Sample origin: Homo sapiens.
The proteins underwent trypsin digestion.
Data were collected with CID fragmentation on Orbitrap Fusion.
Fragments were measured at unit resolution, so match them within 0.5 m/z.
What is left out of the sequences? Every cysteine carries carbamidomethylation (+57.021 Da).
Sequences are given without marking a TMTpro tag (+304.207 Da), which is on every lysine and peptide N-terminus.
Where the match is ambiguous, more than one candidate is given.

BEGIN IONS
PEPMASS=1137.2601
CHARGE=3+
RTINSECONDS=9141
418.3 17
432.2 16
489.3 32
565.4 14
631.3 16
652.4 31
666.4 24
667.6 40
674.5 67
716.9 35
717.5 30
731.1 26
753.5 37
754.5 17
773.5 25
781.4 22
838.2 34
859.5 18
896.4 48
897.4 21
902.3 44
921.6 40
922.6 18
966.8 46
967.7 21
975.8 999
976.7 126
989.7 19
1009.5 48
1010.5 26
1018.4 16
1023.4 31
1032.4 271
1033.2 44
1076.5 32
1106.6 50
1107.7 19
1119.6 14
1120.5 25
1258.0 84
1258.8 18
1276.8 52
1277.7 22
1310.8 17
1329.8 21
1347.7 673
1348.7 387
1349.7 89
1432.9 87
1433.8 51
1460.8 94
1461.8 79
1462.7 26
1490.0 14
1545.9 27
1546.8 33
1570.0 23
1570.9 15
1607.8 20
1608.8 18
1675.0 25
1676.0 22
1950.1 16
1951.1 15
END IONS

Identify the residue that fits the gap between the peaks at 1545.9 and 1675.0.
With a residue mass of 129.0, glutamate (E) matches the gap of 129.1.

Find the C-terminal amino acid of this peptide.
Arginine, R.

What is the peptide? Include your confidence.
LFTSPAGQGLGVLEQFIPLQLDEYGCPR
Posterior probability: 0.99
Other possibilities: none

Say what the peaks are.
ion	m/z
b16++	975.8
y11+	1347.7
y11+ M+1	1348.7
b17++	1032.4
y12+	1460.8
b12+	1432.9
b21++	1258.0
y12+ M+1	1461.8
y11++	674.5
b10+	1276.8
b12+ M+1	1433.8
b8+	1106.6
y7+	896.4
y8+	1009.5
b15++	902.3
b6+	921.6
b4+	753.5
b14++	838.2
y4+	489.3
y5+	652.4
b13+	1545.9
y12++	731.1
y8+ M+1	1010.5
y9-NH3+	1120.5
b14+	1675.0
b3+	666.4
b26++	1570.0
b10+ M+1	1277.7
y6+	781.4
b14+ M+1	1676.0
y7+ M+1	897.4
y13+	1607.8
b8+ M+1	1107.7
y13+ M+1	1608.8
b6+ M+1	922.6
b4+ M+1	754.5
b1+	418.3
y3+	432.2
b16+	1950.1
b16+ M+1	1951.1

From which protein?
Cell surface hyaluronidase CEMIP2 (CEMIP2, Q9UHN6), residues 1337 to 1364.

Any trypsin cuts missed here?
No.

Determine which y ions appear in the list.
y3, y4, y5, y6, y7, y8, y11, y12 and y13.

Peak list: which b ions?
b1, b3, b4, b6, b8, b10, b12, b13, b14, b15, b16, b17, b21 and b26.